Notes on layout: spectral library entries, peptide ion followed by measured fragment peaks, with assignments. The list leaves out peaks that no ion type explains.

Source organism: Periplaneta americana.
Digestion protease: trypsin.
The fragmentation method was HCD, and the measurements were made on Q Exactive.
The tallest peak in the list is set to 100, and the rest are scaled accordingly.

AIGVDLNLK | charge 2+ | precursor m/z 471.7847
129.10/4.9 [y1-H2O]  157.13/100.0 [a2]  185.13/23.3 [b2]  260.20/3.4 [y2]  272.13/3.6 [GVD internal]  357.21/4.7 [y3-NH3]  374.24/13.4 [y3]  487.32/11.4 [y4]  602.35/18.2 [y5]  701.41/2.9 [y6]
758.44/71.3 [y7]
Reliability: 99%

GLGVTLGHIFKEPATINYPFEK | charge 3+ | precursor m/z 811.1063
110.07/13.9 [imm(H)]  120.08/13.7 [imm(F)]  129.10/95.2 [y1-H2O]  136.08/14.0 [imm(Y)]  143.12/100.0 [a2]  147.11/19.4 [y1]  171.11/55.5 [b2]  228.13/76.1 [b3]  299.21/51.0 [a4]  308.17/17.7 [LGH internal]
327.20/12.2 [b4]  374.17/15.0 [PFE internal]  409.22/46.3 [TLGH internal]  520.28/89.6 [y4]  590.31/41.4 [y10^2+]  683.34/21.0 [y5]  792.42/13.6 [y13^2+]  797.38/24.0 [y6]  848.50/18.0 [b9]  945.99/21.2 [y16^2+]
995.55/14.4 [b10]  1011.51/18.7 [y8]  1053.04/53.9 [y18^2+]  1082.56/19.8 [y9]  1131.09/22.9 [y20^2+]  1179.60/96.4 [y10]  1235.68/21.8 [b12-NH3]  1308.64/13.6 [y11]
Reliability: 99%